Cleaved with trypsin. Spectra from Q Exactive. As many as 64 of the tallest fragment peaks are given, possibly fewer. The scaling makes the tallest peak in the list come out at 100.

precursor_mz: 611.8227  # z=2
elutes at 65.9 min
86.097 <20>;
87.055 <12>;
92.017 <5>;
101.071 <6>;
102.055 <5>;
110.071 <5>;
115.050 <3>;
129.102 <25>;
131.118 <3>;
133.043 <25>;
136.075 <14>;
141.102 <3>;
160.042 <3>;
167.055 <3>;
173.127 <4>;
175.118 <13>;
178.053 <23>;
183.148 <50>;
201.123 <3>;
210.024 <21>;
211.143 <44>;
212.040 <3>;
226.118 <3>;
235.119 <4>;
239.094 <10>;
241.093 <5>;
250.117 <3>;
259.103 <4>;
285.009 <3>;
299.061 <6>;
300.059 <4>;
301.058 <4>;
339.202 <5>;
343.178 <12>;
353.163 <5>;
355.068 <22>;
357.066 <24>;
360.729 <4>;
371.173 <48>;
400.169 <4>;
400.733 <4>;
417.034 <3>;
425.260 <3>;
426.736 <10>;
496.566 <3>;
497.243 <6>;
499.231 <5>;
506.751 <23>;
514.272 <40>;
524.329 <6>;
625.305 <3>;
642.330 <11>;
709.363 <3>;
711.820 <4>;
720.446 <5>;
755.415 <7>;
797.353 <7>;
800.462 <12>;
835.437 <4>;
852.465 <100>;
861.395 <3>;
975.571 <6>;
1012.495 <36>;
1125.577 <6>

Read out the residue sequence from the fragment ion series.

Taking the precursor at m/z 611.8227 with its charge of 2+, we get a neutral mass of 1221.631 Da.

y series, read from the C-terminus, beginning at water plus a proton (19.018):
y1 175.118: +156.100 = R
y? 514.272: +339.154 = a gap that this step does not resolve
y? 642.330: +128.058 = Q
y? 755.415: +113.085 = L/I
y? 852.465: +97.050 = P
y? 1012.495: +160.030 = C(+57.02)
y? 1125.577: +113.082 = L/I
Last y ion to whole peptide (MH+): 97.06 = P

b ions: N-terminus first, starting mass one proton (1.007):
b2 211.143: +210.136 = a gap, perhaps L/I + P
b3 371.173: +160.030 = C(+57.02)
b? 709.363: +338.190 = a gap that this step does not resolve

Sequence with mass gaps: PLC[Carbamidomethyl]PLQ[gap 339.154]R. L is written for L/I.

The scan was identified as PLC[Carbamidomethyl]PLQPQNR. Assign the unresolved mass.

PQN weighs 339.154, for the gap of 339.154.
Whole peptide: calculated 1221.629 Da, measured 1221.631.

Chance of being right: 0.99
Marked peaks:
852.465,y(7)
183.148,a(2)
371.173,b(3)
211.143,b(2)
514.272,y(4)
1012.495,y(8)
133.043,imm C(cam)
506.751,y(8)++
86.097,imm L/I
175.118,y(1)
87.055,imm N
343.178,a(3)
642.330,y(5)
426.736,y(7)++
755.415,y(6)
497.243,y(4)-NH3
101.071,imm Q
1125.577,y(9)
339.202,int PLQ
499.231,int C[Carbamidomethyl]PLQ
353.163,b(3)-H2O
835.437,y(7)-NH3
625.305,y(5)-NH3
226.118,int QP
709.363,b(6)